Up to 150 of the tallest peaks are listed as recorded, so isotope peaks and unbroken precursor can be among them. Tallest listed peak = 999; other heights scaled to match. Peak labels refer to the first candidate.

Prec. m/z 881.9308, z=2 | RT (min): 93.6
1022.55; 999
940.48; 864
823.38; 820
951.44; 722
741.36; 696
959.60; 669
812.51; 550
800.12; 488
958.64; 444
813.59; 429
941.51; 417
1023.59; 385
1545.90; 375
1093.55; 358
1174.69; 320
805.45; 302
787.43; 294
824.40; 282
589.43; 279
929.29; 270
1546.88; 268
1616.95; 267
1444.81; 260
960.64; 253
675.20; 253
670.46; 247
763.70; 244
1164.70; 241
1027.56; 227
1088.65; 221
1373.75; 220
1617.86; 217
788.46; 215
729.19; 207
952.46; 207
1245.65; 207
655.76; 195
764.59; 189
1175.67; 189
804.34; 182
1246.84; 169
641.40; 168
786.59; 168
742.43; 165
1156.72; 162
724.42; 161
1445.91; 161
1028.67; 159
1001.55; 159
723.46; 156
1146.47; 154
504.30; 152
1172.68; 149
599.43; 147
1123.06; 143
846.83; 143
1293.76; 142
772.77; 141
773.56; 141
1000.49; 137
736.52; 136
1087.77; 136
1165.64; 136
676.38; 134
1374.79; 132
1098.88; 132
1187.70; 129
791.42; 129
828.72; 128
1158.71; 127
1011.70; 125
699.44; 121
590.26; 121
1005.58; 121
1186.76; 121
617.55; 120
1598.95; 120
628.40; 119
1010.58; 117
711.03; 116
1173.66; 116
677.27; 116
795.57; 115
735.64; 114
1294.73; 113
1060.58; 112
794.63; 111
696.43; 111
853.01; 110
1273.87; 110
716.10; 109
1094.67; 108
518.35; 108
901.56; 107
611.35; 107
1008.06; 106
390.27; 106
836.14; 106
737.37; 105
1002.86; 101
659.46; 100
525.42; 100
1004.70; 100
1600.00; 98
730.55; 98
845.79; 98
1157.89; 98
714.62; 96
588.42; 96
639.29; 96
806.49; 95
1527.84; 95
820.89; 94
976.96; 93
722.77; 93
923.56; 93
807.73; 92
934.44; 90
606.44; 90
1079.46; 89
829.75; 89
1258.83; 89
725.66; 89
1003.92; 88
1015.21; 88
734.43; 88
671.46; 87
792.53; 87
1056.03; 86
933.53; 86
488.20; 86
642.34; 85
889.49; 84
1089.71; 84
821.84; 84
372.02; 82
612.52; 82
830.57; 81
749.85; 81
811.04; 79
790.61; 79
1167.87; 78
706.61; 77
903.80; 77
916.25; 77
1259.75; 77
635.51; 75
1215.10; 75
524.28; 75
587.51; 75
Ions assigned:
390.27  y4+
518.35  y5+
589.43  y6+
590.26  y6+ M+1
599.43  b5+
670.46  b6+
671.46  b6+ M+1
723.46  b7-H2O+
724.42  b7-NH3+
736.52  y7+
741.36  b7+
742.43  b7+ M+1
812.51  b8+
823.38  y8+
824.40  y8+ M+1
923.56  b9-NH3+
940.48  b9+
941.51  b9+ M+1
951.44  y9+
952.46  y9+ M+1
1010.58  b10-NH3+
1022.55  y10+
1023.59  y10+ M+1
1027.56  b10+
1028.67  b10+ M+1
1093.55  y11+
1094.67  y11+ M+1
1156.72  b11-H2O+
1157.89  b11-H2O+ M+1
1164.70  y12+
1165.64  y12+ M+1
1174.69  b11+
1175.67  b11+ M+1
1245.65  b12+
1246.84  b12+ M+1
1293.76  y13+
1294.73  y13+ M+1
1373.75  b13+
1374.79  b13+ M+1
1444.81  b14+
1445.91  b14+ M+1
1527.84  b15-H2O+
1545.90  b15+
1546.88  b15+ M+1
1598.95  b16-H2O+
1600.00  b16-H2O+ M+1
1616.95  b16+
1617.86  b16+ M+1
First choice: LDQIEAAAQSFAQATAQ - 0.99
Mods: none; Chemical formula: C75H119N21O28; Calculated mass: 1761.8533 Da; Backbone bonds with an ion: 13 of 16; Source protein: Chaperone protein DnaK (dnaK, Q49539); Protein positions: 560-576; Residues the ladder does not order: L1-I4

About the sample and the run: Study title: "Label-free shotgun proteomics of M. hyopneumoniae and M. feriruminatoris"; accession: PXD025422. The study covers Mesomycoplasma hyopneumoniae 232 and Mycoplasma feriruminatoris. Washed cell pellets lysed in urea or SDS (FASP) buffer, reduced, alkylated, digested with Lys-C then trypsin, C18 desalted; nanoLC C18 120 min gradient on LTQ-Orbitrap Velos Pro, positive DDA top-20 CID. The sample: strain: 232; material: cells; medium: Hayflick medium without glucose with 0.5% sodium pyruvate; time: 48 h growth. The peptides result from digestion with trypsin. The peptide ions were fragmented by CID; the mass spectrometer was LTQ Orbitrap Velos. The fragment scans are low resolution (about ±0.5 m/z).